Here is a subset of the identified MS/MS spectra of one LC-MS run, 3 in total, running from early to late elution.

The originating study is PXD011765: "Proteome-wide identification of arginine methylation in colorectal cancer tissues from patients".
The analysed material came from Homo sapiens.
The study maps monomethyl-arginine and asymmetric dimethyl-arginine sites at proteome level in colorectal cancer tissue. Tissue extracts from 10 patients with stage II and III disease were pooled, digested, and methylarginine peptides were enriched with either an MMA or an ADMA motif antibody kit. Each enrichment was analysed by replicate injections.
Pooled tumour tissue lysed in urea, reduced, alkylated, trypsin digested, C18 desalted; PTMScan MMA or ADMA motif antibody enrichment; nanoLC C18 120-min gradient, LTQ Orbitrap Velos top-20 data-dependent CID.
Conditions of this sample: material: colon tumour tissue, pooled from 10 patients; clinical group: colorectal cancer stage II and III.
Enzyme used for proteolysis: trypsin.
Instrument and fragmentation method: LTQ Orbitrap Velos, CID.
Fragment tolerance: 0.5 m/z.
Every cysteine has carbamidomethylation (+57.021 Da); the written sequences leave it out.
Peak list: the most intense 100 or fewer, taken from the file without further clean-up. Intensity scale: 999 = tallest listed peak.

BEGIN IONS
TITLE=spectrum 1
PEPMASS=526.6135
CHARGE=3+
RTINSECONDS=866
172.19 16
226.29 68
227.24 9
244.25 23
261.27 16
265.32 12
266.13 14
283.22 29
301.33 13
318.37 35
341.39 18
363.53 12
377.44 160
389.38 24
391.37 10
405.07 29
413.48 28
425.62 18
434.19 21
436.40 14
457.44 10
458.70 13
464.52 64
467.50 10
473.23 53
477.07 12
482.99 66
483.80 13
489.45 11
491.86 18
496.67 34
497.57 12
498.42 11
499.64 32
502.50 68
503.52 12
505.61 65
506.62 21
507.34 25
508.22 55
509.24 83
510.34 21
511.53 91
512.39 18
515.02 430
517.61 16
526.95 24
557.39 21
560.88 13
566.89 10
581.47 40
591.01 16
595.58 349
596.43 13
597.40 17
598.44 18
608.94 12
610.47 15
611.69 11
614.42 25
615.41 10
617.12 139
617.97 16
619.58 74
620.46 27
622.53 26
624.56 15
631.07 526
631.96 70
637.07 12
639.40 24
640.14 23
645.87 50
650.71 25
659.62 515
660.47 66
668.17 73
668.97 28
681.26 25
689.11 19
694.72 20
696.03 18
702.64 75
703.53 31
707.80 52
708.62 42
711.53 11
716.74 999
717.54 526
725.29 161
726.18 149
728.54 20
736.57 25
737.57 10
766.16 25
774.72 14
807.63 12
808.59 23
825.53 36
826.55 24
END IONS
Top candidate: (+42.01)-AGR(+14.02)GGAARPNGPAAGNK (prob. 95%); (+42.01)-AGRGGAAR(+14.02)PNGPAAGNK (prob. 5%)
The peaks do not settle the modification site.
Marked peaks for the leading candidate: 557.39 [y6], 614.42 [y7], 825.53 [y9], 377.44 [b8++], 511.53 [b11++], 595.58 [b13++], 631.07 [b14++], 659.62 [b15++], 716.74 [b16++], 509.24 [b6-NH3], 510.34 [b6-NH3 iso1], 615.41 [y7 iso1], 826.55 [y9 iso1]

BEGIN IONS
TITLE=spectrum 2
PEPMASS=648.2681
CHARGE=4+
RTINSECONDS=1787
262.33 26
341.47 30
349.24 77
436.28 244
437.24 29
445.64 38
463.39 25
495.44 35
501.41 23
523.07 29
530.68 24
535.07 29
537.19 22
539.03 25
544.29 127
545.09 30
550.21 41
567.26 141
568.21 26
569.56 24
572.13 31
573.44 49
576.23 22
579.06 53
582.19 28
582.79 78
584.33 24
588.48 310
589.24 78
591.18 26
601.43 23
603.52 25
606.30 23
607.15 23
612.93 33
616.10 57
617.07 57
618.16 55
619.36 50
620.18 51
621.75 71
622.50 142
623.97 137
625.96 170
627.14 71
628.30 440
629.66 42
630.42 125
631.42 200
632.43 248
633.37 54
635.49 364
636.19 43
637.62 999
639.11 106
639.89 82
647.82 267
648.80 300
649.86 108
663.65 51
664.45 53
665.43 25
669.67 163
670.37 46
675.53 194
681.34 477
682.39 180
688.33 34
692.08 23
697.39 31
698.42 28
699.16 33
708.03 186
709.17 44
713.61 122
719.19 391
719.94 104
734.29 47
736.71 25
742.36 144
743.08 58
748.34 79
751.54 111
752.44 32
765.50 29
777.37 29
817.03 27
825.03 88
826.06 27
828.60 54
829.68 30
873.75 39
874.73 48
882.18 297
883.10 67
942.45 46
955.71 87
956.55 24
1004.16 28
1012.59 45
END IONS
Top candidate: GPPSR(+14.02)GGHM(+15.99)DDGGYSM(+15.99)NFNMSSSR (prob. 98%)
Marked peaks: 262.33 [y2], 349.24 [y3], 436.28 [y4], 567.26 [y5], 681.34 [y6], 942.45 [y8], 708.03 [b14++], 825.03 [b16++], 882.18 [b17++], 588.48 [b17+++], 955.71 [b18++], 637.62 [b18+++], 719.19 [b20+++], 742.36 [b8-H2O or b15-H2O++], 751.54 [b15++ or y20+++], 437.24 [y4 iso1], 568.21 [y5 iso1], 682.39 [y6 iso1]

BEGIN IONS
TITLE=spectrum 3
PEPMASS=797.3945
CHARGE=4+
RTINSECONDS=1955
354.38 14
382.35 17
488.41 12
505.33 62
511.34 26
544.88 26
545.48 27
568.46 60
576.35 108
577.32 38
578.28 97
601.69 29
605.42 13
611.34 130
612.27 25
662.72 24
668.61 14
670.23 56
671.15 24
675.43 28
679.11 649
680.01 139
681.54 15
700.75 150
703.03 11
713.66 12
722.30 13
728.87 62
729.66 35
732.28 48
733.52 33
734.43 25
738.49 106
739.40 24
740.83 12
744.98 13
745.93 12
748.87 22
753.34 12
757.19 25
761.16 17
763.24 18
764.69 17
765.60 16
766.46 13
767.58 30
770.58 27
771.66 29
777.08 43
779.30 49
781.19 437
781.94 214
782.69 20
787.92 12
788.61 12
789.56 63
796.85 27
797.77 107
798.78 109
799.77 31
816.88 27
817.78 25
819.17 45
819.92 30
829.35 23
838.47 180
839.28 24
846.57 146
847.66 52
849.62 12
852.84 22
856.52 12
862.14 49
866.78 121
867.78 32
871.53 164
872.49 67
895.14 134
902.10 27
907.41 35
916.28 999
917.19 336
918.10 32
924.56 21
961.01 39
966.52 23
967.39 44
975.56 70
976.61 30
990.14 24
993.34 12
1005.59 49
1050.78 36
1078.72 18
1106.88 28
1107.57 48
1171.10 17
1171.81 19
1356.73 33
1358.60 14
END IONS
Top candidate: GGVAGR(+14.02)GGFAQGGHSQGHVVPGGGLEGGGVASQDR (prob. 99%)
Marked peaks: 505.33 [y4], 576.35 [y5], 675.43 [y6], 789.56 [y8], 975.56 [y10], 1356.73 [y15], 679.11 [y15++], 781.94 [y25+++], 866.78 [b19++], 916.28 [b20++], 611.34 [b20+++], 700.75 [b24+++], 738.49 [b25+++], 781.19 [b26+++], 871.53 [b30+++], 895.14 [b31+++], 846.57 [y9 or y18++], 577.32 [y5 iso1], 976.61 [y10 iso1]